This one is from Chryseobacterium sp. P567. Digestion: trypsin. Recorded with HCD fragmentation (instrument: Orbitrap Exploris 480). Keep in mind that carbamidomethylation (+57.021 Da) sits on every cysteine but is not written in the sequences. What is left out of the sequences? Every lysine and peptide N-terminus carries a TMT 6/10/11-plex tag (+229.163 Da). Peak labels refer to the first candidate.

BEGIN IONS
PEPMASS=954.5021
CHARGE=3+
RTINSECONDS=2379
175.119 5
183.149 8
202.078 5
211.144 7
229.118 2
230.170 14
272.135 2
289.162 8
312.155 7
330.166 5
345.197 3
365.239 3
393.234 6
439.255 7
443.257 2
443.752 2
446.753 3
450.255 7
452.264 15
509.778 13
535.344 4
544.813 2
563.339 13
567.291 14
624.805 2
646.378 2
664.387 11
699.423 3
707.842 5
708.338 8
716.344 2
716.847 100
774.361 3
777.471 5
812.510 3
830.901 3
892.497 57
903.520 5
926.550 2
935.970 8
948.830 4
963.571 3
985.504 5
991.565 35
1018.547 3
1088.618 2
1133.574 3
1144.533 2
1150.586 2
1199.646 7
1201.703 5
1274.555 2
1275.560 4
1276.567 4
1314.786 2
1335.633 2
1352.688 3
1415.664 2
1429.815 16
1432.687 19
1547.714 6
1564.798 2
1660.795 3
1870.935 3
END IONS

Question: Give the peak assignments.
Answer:
175.119 → y(1)
183.149 → int. PI-CO
211.144 → int. PI
229.118 → int. LD
230.170 → tag ion
272.135 → y(2)-NH3
289.162 → y(2)
312.155 → int. DVP
330.166 → int. TLD
365.239 → a(1)
393.234 → b(1)
439.255 → int. PIID
443.257 → y(5)-H2O²⁺
443.752 → y(5)-NH3²⁺
450.255 → b(2)
452.264 → y(5)²⁺
509.778 → y(6)²⁺
535.344 → a(3)
563.339 → b(3)
567.291 → y(7)²⁺
624.805 → y(8)²⁺
646.378 → b(4)-H2O
664.387 → b(4)
707.842 → y(10)-H2O²⁺
708.338 → y(10)-NH3²⁺
716.847 → y(10)²⁺
774.361 → y(11)²⁺
777.471 → b(5)
830.901 → y(12)²⁺
892.497 → b(6)
903.520 → y(5)
935.970 → y(14)²⁺
948.830 → precursor-NH3³⁺
963.571 → a(7)
985.504 → y(15)²⁺
991.565 → b(7)
1018.547 → y(6)
1088.618 → b(8)
1133.574 → y(7)
1201.703 → b(9)
1314.786 → b(10)
1335.633 → y(9)
1415.664 → y(10)-NH3
1429.815 → b(11)
1432.687 → y(10)
1547.714 → y(11)
1660.795 → y(12)
1870.935 → y(14)

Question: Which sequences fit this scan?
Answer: YGITLDVPIIDPSDDDQKENR, 99%